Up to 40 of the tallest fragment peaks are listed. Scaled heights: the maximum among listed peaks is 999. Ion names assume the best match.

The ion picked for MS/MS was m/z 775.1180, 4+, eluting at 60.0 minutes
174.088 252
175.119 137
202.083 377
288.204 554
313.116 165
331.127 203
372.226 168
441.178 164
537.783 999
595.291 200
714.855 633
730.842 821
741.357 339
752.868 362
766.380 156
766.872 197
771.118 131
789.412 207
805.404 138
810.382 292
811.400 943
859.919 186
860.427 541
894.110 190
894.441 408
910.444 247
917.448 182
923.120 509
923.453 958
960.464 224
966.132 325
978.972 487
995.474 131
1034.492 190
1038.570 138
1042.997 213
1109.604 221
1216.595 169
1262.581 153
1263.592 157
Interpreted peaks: {"y9++": 537.783, "y24+++ 13C": 923.453, "y21+++": 811.400, "y22+++": 860.427, "y24+++": 923.120, "y17++": 978.972, "y23+++ 13C": 894.441, "b2+": 202.083, "y13++": 752.868, "y19+++": 741.357, "y25+++": 966.132, "y14++": 810.382, "a2+": 174.088, "y16++": 910.444, "y18++": 1042.997, "y7+": 789.412, "b3+": 331.127, "y10++": 595.291, "y18-NH3++": 1034.492, "y23+++": 894.110, "y15++": 859.919, "y21++": 1216.595, "b3-H2O+": 313.116, "y1+": 175.119, "b9-H2O+": 995.474}
Matches:
1) NSESTFPLHQHTVDSLDDERPSIETSR (prob. 99%)
Modified residues: none
Theoretical neutral mass: 3096.4384 Da
Mass error: +1.4 ppm
Intensity explained: 69%
Cleavages seen: 16 of 26

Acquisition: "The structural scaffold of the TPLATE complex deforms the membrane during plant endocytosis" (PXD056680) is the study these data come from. Origin (species): Arabidopsis thaliana. Enzyme used for proteolysis: trypsin.